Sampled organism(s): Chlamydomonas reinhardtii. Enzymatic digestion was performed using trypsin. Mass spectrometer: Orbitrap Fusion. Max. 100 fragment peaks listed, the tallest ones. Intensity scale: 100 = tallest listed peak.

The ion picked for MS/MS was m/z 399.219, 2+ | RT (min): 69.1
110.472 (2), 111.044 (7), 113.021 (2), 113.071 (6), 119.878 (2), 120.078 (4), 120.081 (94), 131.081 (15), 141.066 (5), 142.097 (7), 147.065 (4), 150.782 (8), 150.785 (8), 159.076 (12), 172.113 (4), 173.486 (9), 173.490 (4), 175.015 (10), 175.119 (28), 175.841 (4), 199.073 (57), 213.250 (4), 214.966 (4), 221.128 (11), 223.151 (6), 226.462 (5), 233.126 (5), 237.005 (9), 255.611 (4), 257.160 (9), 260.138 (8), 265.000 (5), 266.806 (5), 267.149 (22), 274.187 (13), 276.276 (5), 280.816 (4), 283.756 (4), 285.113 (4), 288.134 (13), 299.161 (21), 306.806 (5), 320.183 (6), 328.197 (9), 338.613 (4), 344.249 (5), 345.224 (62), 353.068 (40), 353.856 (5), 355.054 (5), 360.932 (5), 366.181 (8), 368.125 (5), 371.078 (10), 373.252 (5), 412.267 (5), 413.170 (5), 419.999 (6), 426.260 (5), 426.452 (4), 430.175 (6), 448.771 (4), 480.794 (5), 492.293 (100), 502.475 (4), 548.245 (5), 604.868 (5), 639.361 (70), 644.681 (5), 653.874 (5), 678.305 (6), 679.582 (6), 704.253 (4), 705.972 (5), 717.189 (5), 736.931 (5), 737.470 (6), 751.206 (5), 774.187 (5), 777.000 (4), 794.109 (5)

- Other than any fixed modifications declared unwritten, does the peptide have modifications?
  No modification to report.

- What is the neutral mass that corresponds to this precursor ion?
  The neutral mass is 796.423 Da, from (m/z − 1.00728) × 2.

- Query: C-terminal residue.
  Arginine (R).

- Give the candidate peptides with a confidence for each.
  GTFFAVR 0.99

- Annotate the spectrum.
  175.119 y1
274.187 y2
345.224 y3
492.293 y4
639.361 y5
320.183 y5 2+
159.076 b2
257.160 y2-NH3
328.197 y3-NH3
141.066 b2-H2O
288.134 b3-H2O
131.081 a2
366.181 internal FFA
120.081 F immonium

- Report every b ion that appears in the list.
  b2.

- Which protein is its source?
  Uncharacterized protein (CHLRE_12g497850v5, A8JGL0), residues 117 to 123.

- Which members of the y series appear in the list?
  y1, y2, y3, y4 and y5.